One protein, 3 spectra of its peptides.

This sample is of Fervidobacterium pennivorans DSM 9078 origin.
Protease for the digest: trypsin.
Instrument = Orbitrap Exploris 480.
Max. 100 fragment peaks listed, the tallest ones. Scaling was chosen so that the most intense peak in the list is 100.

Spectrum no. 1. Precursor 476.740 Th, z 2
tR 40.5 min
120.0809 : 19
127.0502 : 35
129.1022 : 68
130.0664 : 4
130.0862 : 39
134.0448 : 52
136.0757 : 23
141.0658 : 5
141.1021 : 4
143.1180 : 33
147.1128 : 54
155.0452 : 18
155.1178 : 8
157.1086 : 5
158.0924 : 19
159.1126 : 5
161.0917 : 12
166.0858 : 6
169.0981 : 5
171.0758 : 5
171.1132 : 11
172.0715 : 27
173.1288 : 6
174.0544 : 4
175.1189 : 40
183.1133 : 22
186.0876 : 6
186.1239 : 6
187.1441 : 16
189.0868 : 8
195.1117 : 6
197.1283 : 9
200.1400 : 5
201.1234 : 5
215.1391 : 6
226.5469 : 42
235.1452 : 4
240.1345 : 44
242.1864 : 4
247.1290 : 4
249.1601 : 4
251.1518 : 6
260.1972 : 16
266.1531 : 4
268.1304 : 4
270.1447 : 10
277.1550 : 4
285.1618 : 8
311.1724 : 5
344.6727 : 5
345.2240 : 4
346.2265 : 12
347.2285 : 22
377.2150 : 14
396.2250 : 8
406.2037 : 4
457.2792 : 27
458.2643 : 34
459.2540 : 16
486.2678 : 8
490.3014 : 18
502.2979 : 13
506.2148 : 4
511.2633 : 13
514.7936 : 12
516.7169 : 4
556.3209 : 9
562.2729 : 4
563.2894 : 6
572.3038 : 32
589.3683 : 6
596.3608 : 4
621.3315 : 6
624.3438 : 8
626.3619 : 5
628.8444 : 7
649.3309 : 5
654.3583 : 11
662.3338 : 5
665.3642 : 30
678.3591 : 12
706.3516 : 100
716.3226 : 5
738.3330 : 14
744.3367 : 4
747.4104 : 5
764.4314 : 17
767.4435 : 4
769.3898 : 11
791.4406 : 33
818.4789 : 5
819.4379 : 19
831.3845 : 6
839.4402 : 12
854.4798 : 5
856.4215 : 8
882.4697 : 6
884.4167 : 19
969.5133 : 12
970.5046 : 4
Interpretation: TIRDYGLD (prob. 95%)
Peak assignments: 134.0448 = y1; 247.1290 = y2; 215.1391 = b2; 486.2678 = b4; 649.3309 = b5; 706.3516 = b6; 819.4379 = b7; 197.1283 = b2-H2O; 344.6727 = b6-H2O²⁺; 187.1441 = a2; 621.3315 = a5; 678.3591 = a6; 791.4406 = a7; 136.0757 = imm Y

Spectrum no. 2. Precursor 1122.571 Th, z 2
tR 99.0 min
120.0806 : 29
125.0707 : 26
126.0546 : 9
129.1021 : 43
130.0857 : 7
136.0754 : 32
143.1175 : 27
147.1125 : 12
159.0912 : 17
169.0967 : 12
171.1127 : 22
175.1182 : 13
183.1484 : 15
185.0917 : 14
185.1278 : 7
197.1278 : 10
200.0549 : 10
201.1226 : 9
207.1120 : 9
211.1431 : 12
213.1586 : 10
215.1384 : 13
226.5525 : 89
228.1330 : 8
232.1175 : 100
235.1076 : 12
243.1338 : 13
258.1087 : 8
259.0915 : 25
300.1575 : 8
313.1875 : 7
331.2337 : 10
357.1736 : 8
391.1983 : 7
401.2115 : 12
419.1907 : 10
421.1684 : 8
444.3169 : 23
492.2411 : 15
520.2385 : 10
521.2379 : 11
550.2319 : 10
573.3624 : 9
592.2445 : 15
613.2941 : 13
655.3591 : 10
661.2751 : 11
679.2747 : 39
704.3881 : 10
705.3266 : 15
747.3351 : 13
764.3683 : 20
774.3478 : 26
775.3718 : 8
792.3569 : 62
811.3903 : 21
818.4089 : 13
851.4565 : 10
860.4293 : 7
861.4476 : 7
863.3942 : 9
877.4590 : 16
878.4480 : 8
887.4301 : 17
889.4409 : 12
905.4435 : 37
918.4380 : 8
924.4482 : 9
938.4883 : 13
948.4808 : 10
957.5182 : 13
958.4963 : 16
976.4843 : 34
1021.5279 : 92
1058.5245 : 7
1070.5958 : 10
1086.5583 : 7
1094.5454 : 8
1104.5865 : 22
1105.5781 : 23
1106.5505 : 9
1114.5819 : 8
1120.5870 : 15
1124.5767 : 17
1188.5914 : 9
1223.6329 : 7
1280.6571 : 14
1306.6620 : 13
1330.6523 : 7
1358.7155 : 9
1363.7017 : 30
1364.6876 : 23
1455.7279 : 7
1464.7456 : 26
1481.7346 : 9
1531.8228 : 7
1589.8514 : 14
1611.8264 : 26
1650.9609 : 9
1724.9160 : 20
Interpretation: YAEGVIFTGWVPLPTPDRPE (prob. 99%)
Peak assignments: 401.2115 = y3; 613.2941 = y5; 811.3903 = y7; 1021.5279 = y9; 1120.5870 = y10; 1306.6620 = y11; 1363.7017 = y12; 1464.7456 = y13; 1611.8264 = y14; 1724.9160 = y15; 235.1076 = b2; 421.1684 = b4; 520.2385 = b5; 1223.6329 = b11; 1106.5505 = b10-H2O; 207.1120 = a2; 492.2411 = a5; 258.1087 = internal-AEG; 357.1736 = internal-AEGV; 120.0806 = imm F; 136.0754 = imm Y; 159.0912 = imm W

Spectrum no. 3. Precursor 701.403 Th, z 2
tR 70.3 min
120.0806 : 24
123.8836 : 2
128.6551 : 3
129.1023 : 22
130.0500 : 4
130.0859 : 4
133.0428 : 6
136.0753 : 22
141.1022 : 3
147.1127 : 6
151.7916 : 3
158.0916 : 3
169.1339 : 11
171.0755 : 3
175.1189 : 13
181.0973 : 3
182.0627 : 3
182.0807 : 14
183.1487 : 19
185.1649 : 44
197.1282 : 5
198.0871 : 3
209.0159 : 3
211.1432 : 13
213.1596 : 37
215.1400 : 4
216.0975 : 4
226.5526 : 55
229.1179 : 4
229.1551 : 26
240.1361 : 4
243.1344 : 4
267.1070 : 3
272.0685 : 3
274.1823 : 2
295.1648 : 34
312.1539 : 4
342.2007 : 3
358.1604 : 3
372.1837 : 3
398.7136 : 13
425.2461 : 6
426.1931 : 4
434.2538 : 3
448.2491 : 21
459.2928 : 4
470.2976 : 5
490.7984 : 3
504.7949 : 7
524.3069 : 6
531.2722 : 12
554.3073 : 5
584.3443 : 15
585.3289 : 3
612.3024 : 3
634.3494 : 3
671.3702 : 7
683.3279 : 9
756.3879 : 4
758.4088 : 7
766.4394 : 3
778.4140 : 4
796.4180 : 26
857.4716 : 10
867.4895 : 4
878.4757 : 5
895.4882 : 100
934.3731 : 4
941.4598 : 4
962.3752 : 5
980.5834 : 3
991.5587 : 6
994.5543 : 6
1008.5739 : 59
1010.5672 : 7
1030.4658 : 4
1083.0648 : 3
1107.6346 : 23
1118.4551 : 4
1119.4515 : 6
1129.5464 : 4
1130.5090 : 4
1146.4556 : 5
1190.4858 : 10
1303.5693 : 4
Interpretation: LVEKNPDVIVIY (prob. 99%)
Peak assignments: 182.0807 = y1; 295.1648 = y2; 213.1596 = b2; 342.2007 = b3; 470.2976 = b4; 584.3443 = b5; 796.4180 = b7; 398.7136 = b7²⁺; 895.4882 = b8; 448.2491 = b8²⁺; 1008.5739 = b9; 504.7949 = b9²⁺; 1107.6346 = b10; 778.4140 = b7-H2O; 991.5587 = b9-NH3; 185.1649 = a2; 867.4895 = a8; 980.5834 = a9; 229.1179 = internal-VE; 312.1539 = internal-PDV; 524.3069 = internal-PDVIV; 136.0753 = imm Y

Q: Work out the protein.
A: Amino acid/amide ABC transporter substrate-binding protein, HAAT family (Ferpe_0633, H9UB69).

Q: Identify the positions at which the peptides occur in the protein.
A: LVEKNPDVIVIY (215-226), TIRDYGLD (238-245), YAEGVIFTGWVPLPTPDRPE (266-285).

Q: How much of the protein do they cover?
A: Coverage: 40 of 386 residues, 10%.